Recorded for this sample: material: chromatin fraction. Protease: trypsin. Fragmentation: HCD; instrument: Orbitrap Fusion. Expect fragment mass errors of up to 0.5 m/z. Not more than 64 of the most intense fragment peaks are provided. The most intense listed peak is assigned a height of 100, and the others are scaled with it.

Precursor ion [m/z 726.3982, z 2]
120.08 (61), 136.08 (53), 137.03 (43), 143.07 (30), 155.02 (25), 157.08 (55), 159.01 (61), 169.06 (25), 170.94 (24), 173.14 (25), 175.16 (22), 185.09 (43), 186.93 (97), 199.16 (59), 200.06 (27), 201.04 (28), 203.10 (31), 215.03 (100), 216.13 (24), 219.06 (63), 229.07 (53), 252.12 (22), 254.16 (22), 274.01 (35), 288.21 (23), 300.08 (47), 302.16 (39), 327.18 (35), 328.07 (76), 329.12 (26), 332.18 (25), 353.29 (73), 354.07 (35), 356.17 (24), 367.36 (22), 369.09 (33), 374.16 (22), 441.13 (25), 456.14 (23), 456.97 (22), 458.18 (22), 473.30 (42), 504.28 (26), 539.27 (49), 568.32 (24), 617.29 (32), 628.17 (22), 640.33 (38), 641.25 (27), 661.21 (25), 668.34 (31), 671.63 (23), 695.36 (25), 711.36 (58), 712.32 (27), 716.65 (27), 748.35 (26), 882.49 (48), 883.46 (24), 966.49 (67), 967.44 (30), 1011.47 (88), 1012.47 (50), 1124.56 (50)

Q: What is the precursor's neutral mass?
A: The value is 1450.782 Da, the product of (m/z − 1.00728) and 2.

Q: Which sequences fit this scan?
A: DVLLETLEWPTK(+8)
Certainty: 99%

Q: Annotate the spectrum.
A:
y1 155.02
y3 353.29
y4 539.27
y5 668.34
y7 882.49
y8 1011.47
y9 1124.56
b2 215.03
b3 328.07
b4 441.13
a2 186.93
a3 300.08
immonium W 159.01
y7 iso1 883.46
y8 iso1 1012.47